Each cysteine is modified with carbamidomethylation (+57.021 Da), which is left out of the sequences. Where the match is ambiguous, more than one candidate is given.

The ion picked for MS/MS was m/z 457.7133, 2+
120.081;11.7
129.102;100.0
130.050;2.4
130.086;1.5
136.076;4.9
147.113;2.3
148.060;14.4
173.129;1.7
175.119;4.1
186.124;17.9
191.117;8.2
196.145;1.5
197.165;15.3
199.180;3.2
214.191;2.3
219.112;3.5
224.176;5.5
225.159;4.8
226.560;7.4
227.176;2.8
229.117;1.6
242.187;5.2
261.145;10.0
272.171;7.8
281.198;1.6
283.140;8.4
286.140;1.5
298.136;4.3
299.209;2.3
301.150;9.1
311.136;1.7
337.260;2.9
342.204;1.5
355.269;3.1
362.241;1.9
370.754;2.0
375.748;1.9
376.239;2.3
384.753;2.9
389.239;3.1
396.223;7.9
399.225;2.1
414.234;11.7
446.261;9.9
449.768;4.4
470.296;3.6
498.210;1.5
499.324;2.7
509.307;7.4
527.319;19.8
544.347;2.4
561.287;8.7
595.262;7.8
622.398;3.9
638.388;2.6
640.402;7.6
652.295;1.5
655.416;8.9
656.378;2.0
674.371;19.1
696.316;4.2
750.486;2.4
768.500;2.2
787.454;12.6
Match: AFTPCYR (40%)
Observed mass: 913.412 Da
Ion assignments: 175.119 -> y1, 498.210 -> y3, 595.262 -> y4, 298.136 -> y4++, 696.316 -> y5, 219.112 -> b2, 191.117 -> a2, 120.081 -> imm F, 136.076 -> imm Y

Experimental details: Organism of origin: Fervidobacterium pennivorans DSM 9078. The sample: strain: DSM 9078; genome: CP003260. The proteins underwent trypsin digestion. Spectra from Orbitrap Exploris 480.